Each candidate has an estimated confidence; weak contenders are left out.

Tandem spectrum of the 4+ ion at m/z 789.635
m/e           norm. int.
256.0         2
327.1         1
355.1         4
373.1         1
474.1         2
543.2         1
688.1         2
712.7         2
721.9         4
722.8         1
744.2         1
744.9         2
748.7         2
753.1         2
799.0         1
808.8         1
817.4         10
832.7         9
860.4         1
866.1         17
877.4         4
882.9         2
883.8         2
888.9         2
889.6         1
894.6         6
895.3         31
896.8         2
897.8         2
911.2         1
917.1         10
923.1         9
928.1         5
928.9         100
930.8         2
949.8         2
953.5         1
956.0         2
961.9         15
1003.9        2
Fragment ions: y14^2+ at 817.4; y15^2+ at 896.8; y18^3+ at 721.9; y22^3+ at 866.1; y23^3+ at 895.3; y24^3+ at 928.9; y25^3+ at 961.9; b4-H2O at 355.1
Peptide candidates:
* (+42.01)-SGSVTSTTTETRLC(+57.02)PSNQGSAKKYRPWN	90%
Modifications: acetylation on the N-terminus and carbamidomethylation on C14; Calculated mass: 3154.5102 Da; Intensity explained: 68%; Bonds covered: 7 of 27; Protein match: Probable low-specificity L-threonine aldolase (gly1, O13940); Species: Schizosaccharomyces pombe; Observed mass: 3154.511 Da

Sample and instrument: Sample origin: Schizosaccharomyces pombe OY26. Conditions of this sample: strain: oy26; material: whole cell lysate; extract: in-gel digest with AspN. Peptides were produced with Asp-N as the protease. These are CID spectra acquired on LTQ Orbitrap Elite. Expect fragment mass errors of up to 0.5 m/z.